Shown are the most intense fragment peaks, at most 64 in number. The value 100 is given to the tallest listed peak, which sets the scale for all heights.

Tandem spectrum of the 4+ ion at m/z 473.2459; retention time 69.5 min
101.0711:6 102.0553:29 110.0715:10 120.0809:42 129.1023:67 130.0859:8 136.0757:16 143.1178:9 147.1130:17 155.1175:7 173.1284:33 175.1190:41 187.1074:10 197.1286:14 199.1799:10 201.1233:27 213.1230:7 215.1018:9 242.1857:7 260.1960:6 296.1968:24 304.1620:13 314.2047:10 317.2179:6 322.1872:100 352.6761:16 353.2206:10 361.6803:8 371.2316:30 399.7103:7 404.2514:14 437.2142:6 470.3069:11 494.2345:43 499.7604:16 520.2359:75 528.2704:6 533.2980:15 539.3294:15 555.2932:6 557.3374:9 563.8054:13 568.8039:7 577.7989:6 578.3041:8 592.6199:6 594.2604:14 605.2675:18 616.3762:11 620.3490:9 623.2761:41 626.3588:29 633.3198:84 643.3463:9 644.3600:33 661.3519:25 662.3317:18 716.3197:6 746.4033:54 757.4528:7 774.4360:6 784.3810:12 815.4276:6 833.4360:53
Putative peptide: KLEPASKEDVGLEGDFR - 0.99
Modified residues: none; Mass error: +0.8 ppm; Matched intensity: 34%; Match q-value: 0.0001; Protein: Tyrosine-protein kinase Fgr (Fgr, P14234)
Annotated peaks: 322.1872 y2, 494.2345 y4, 120.0809 imm. F, 175.1190 y1, 623.2761 y5, 371.2316 b3, 102.0553 imm. E, 626.3588 b6, 605.2675 y5-H2O, 499.7604 b9²⁺, 353.2206 b3-H2O, 578.3041 b11²⁺ 13C, 242.1857 b2, 568.8039 b11-H2O²⁺, 577.7989 b11²⁺, 437.2142 y3
Further peaks fit a co-eluting peptide: RLTVSSLQESGLK (3+, m/z 473.27): 147.1130 y1, 260.1960 y2, 317.2179 y3, 404.2514 y4, 470.3069 b4, 557.3374 b5, 661.3519 y6, 757.4528 b7, 774.4360 y7

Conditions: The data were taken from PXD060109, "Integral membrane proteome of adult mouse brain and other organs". Sample: Mus musculus. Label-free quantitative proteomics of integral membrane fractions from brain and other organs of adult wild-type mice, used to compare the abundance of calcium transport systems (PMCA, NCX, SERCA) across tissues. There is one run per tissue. The sample: genotype: wild type; material: spleen; extract: integral membrane fraction (carbonate-extracted); time: adult. Digested with trypsin.